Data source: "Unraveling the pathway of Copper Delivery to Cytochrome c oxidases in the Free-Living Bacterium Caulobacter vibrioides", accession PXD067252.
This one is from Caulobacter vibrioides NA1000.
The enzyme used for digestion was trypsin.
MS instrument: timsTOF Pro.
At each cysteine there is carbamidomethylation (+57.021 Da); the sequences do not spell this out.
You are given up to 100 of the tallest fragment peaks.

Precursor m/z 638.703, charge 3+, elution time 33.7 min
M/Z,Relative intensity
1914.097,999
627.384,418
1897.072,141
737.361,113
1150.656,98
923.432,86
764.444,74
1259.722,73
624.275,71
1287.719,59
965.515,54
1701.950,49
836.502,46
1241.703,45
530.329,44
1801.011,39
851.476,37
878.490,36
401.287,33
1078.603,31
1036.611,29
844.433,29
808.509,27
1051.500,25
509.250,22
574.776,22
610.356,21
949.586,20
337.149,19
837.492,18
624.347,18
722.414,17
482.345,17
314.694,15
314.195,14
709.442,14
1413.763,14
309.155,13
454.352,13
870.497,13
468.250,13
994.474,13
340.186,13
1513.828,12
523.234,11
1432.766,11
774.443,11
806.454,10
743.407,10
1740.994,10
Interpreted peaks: 401.287 (y3 +LIR) | 530.329 (y4 +E) | 627.384 (y5 +P) | 314.195 (y5^2) | 764.444 (y6 +H) | 878.490 (y7 +N) | 965.515 (y8 +S) | 1078.603 (y9 +I) | 1432.766 (y12 +PQE) | 1701.950 (y14 +LR) | 851.476 (y14^2) | 1801.011 (y15 +V) | 482.345 (b4) | 836.502 (b7 +PQE) | 949.586 (b8 +I) | 1036.611 (b9 +S) | 1150.656 (b10 +N) | 1287.719 (b11 +H) | 1513.828 (b13 +PE) | 870.497 (b15^2 +LI) | 610.356 (y5-17) | 454.352 (a4) | 808.509 (a7) | 1259.722 (a11) | 1914.097 (p) | 340.186 (internal PEL) | 468.250 (internal PQEI)
Putative peptide: LVLRPQEISNHPELIR - 99%
Molecular formula: C85H144N26O24
Matched intensity: 75%
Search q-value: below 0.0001
Species: Caulobacter vibrioides
Neutral mass: 1913.087 Da
Likely co-fragmented peptide: EPGAWLDNYGR/2 at m/z 639.30, with 509.250 (y4) | 624.275 (y5) | 737.361 (y6) | 994.474 (y8) | 1051.500 (y9)